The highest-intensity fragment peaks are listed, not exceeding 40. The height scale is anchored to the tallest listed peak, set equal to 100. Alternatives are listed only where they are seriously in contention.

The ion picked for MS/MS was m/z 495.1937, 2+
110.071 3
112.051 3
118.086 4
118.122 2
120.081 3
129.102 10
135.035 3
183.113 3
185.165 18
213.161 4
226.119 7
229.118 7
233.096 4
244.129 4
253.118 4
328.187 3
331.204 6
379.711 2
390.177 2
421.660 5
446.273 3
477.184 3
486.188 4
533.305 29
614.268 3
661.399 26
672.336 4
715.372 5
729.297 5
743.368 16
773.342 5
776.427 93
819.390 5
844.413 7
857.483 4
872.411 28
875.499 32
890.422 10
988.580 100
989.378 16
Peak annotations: 253.12 y2 +SF, 390.18 y3 +H, 614.27 y5 +HS, 729.30 y6 +D, 233.10 a2, 486.19 precursor-H2O²⁺, 989.38 precursor, 110.07 immonium H, 120.08 immonium F
Peptide: MEDHSHSF (probable, 90%)
Calculated monoisotopic mass: 988.3709 Da
Precursor mass error: +2.0 ppm
Intensity explained: 9%
Order taken from the database: M1-E2, H4-S5, S7-F8
Probably co-isolated: IVDKSGRTL [z=2] - 213.16 b2, 328.19 b3, 446.27 y4, 533.31 y5, 661.40 y6, 776.43 y7, 857.48 b8, 875.50 y8

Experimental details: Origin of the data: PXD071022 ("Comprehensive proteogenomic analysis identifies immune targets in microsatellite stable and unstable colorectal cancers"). Sample species: Homo sapiens. HLA class I immunopeptidomics of primary colorectal tumours was combined with matched RNA-seq. The aim was to find tumour-associated and aberrantly expressed tumour-specific antigens, and to test whether microsatellite-stable tumours are antigen poor compared with microsatellite-unstable ones. Each tumour gave one immunoprecipitation, injected twice. Sample details: material: primary tumor tissue (large intestine); clinical group: colorectal adenocarcinoma; extract: HLA class I peptides (W6/32 immunoprecipitation). No protease step here; the peptides were measured undigested. MS instrument: Orbitrap Ascend.